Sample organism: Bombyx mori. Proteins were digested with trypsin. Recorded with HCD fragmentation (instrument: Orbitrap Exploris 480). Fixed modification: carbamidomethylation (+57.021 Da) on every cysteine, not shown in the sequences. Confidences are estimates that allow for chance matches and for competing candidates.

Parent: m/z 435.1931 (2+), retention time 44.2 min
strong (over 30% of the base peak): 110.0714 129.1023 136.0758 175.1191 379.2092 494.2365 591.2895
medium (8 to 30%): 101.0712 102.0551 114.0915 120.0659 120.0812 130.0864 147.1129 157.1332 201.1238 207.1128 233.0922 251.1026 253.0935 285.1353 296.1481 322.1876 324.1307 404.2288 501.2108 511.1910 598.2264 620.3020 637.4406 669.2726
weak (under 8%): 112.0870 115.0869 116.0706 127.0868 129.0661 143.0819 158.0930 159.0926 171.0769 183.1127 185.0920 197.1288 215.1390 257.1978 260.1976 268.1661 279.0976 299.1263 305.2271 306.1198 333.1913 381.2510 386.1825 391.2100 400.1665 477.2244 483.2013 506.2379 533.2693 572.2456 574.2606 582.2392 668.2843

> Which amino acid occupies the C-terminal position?
R, that is, arginine.

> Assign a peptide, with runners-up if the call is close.
YDPN[+0.9840]GFR
Assignment confidence: secure, 99%

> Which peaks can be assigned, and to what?
| m/z | ion |
|---|---|
| 112.0870 | immonium R-NH3 |
| 120.0812 | immonium F |
| 136.0758 | immonium Y |
| 158.0930 | y1-NH3 |
| 175.1191 | y1 |
| 251.1026 | a2 |
| 279.0976 | b2 |
| 296.1481 | y5^2 |
| 322.1876 | y2 |
| 379.2092 | y3 |
| 494.2365 | y4 |
| 574.2606 | y5-NH3 |
| 591.2895 | y5 |

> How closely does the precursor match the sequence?
m/z calculated: 435.1930. Resulting error: +0.1 ppm.